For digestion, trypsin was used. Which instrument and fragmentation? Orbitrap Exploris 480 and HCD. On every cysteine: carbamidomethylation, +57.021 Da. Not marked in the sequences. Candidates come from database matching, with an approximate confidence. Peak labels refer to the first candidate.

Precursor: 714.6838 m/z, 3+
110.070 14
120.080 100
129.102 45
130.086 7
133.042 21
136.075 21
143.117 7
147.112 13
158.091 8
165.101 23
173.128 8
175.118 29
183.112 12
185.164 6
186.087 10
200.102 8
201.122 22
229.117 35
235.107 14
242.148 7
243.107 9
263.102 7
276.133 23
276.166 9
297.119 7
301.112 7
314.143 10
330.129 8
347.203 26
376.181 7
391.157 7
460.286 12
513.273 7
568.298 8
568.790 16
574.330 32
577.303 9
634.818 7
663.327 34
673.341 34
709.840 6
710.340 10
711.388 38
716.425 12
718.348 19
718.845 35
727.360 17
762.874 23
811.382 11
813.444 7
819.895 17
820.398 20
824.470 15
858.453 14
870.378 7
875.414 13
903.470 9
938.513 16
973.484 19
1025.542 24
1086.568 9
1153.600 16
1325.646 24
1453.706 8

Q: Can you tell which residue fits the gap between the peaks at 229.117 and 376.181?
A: The residue matching the gap of 147.064 is phenylalanine (F), residue mass 147.068.

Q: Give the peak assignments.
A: y1+ +R at 175.12, y2+ +T at 276.17, y3+ +A at 347.20, y4+ +I at 460.29, y5+ +N at 574.33, y6+ +H at 711.39, y7+ +L at 824.47, y8+ +N at 938.51, y9+ +S at 1025.54, y9++ at 513.27, y10+ +Q at 1153.60, y10++ at 577.30, y11++ +D at 634.82, y12+ +G at 1325.65, y12++ at 663.33, y13+ +Q at 1453.71, y13++ at 727.36, y14++ +A at 762.87, y15++ +N at 819.90, b2+ +ID at 229.12, b3+ +F at 376.18, y1-NH3+ at 158.09, y3-H2O++ at 165.10, y10-H2O++ at 568.30, y10-NH3++ at 568.79, y13-H2O++ at 718.35, y13-NH3++ at 718.85, y15-NH3++ at 811.38, y16-NH3++ at 875.41, a2+ at 201.12, int(NA) at 186.09, int(AQ) at 200.10, int(DF-CO) at 235.11, int(QN) at 243.11, int(DF) at 263.10, int(FQ) at 276.13, int(QGD) at 301.11, int(QNA) at 314.14, int(DFQ) at 391.16, imm(H) at 110.07, imm(F) at 120.08, y15++ 13C at 820.40

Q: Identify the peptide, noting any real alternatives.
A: IDFQNAQGDQSNLHNIATR, probability 99%

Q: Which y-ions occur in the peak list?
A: y1, y2, y3, y4, y5, y6, y7, y8, y9, y10, y11, y12, y13, y14 and y15.

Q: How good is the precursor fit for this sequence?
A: The calculated value is m/z 714.6823, and the resulting error is +2.1 ppm.

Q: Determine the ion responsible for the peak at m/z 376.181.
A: Identity of m/z 376.181: b3+ - the first 3 residues (IDF), charge 1+.

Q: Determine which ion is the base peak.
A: m/z 120.080, ion imm(F), the immonium ion of phenylalanine.